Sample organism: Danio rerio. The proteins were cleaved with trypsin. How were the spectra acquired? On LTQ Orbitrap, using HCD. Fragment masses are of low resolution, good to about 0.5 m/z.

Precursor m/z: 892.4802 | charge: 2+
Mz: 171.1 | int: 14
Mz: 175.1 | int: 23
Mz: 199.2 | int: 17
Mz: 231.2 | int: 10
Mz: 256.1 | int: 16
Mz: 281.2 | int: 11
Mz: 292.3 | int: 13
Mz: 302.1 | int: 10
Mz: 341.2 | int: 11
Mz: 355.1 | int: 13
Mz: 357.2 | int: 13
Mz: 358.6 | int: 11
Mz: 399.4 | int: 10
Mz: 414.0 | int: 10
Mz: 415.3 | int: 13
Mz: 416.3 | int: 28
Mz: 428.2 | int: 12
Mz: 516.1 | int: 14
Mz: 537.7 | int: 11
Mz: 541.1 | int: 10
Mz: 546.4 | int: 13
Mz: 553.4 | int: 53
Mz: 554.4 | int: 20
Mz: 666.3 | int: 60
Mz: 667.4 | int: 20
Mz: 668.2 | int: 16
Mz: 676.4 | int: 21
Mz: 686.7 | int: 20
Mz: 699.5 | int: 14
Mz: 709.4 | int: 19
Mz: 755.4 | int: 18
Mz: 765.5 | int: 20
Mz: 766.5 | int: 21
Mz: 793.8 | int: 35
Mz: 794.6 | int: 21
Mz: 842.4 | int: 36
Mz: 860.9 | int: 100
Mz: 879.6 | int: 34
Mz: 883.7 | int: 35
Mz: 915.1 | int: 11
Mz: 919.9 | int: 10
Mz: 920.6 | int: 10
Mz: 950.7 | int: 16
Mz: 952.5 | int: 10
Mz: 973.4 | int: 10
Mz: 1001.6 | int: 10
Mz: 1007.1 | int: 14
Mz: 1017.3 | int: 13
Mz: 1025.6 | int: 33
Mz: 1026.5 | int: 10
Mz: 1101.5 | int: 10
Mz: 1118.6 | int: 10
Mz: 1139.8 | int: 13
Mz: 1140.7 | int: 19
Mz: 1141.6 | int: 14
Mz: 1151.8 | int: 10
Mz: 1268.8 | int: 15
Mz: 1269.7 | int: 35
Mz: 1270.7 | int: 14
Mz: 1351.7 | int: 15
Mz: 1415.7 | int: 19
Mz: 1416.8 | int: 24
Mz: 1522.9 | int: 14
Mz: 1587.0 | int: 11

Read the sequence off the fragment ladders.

For precursor m/z 892.4802 and charge 2+: neutral mass 1782.946 Da.

Beginning at water plus a proton (19.018), read the y ions from the C-terminus:
y1 175.1: +156.1 = R
y3 416.3: +241.2 = a gap, perhaps K/Q + L/I
y4 553.4: +137.1 = H
y5 666.3: +112.9 = L/I
y6 765.5: +99.2 = V
y8 1025.6: +260.1 = a gap, perhaps E + M, or F + L/I, or L/I + M(+15.99), or P + Y
y9 1139.8: +114.2 = N
y10 1268.8: +129.0 = E
y11 1415.7: +146.9 = tentatively F, or M(+15.99)
End of the y ladder to MH+: 368.3 = an open gap

b ladder, starting at 1.007 for a proton, read from the N-terminus:
b2 199.2: +198.2 = a gap, perhaps P + T, or V + V
b3 256.1: +56.9 = G
b5 516.1: +260.0 = a gap, perhaps E + M, or F + L/I, or L/I + M(+15.99), or P + Y
b? 1118.6: +602.5 = an open gap

Given the precursor mass, the b ion at 256.1 and the y ion at 1415.7 break bonds that are 113.2 apart: L/I

Sequence with mass gaps: <gap 198.2>GL<gap 146.9>EN<gap 260.1>VLH<gap 241.2>R. Leu and Ile weigh the same, so both are written L.

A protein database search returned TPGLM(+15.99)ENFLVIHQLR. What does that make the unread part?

- TP: calculated 198.100, observed 198.2
- M(+15.99): calculated 147.035, observed 146.9
- FL: calculated 260.152, observed 260.1
- QL: calculated 241.143, observed 241.2
Calculated mass 1782.945 Da; observed 1782.946 Da.

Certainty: 0.99
Fragment assignments: [(171.1, "a2"), (175.1, "y1"), (199.2, "b2"), (256.1, "b3"), (341.2, "a4"), (416.3, "y3"), (516.1, "b5"), (553.4, "y4"), (554.4, "y4 isotope"), (666.3, "y5"), (667.4, "y5 isotope"), (765.5, "y6"), (793.8, "y13++"), (842.4, "y14++"), (883.7, "p-H2O++"), (1025.6, "y8"), (1026.5, "y8 isotope"), (1101.5, "b10-NH3"), (1118.6, "b10"), (1139.8, "y9"), (1268.8, "y10"), (1351.7, "b12-NH3"), (1415.7, "y11")]